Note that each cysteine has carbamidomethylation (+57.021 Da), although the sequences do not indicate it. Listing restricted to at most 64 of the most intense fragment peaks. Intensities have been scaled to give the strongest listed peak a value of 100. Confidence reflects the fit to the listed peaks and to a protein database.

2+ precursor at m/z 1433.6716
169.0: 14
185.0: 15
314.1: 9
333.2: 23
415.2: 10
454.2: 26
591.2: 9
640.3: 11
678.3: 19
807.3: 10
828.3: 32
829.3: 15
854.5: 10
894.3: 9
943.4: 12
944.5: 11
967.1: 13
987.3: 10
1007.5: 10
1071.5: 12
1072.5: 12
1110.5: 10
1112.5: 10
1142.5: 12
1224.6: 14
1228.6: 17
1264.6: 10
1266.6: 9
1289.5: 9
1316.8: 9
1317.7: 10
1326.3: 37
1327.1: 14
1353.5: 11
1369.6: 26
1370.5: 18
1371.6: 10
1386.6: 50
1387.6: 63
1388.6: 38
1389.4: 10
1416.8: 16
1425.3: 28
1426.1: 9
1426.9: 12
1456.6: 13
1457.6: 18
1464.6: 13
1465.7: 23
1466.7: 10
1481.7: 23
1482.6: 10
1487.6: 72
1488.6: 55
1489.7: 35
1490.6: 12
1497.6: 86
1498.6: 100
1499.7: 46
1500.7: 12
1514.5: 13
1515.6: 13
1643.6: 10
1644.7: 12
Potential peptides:
1. SEPVK[Label:13C(6)15N(2)]EESSELEQPFAQDTSSVGPDR[Label:13C(6)15N(4)], probability 0.99
Mods: a heavy SILAC label on K5 and a heavy SILAC label on R26 | Molecular formula: C107[13C]12H186N26[15N]6O49 | Bonds covered: 16 of 25 | Order not fixed by the main ion series: S1-P3, V4-E6, S9-E10, T19-S20, S21-V22, G23-D25
Peak identities:
y1: 185.0
b3: 314.1
y4: 454.2
y6: 640.3
b6: 678.3
b7: 807.3
y8: 828.3
y8 isotope: 829.3
b8: 894.3
y9: 943.4
y10: 1071.5
b10: 1110.5
y11: 1142.5
y12: 1289.5
y13: 1386.6
y14-NH3: 1497.6
y14-NH3 isotope: 1498.6
y14: 1514.5
y14 isotope: 1515.6
y15: 1643.6
y15 isotope: 1644.7

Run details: The biological source of the sample is Homo sapiens. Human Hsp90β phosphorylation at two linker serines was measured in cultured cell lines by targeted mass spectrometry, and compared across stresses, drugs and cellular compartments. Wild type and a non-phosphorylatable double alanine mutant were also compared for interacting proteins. The spectra were recorded on Orbitrap Fusion. Expect fragment mass errors of up to 0.5 m/z.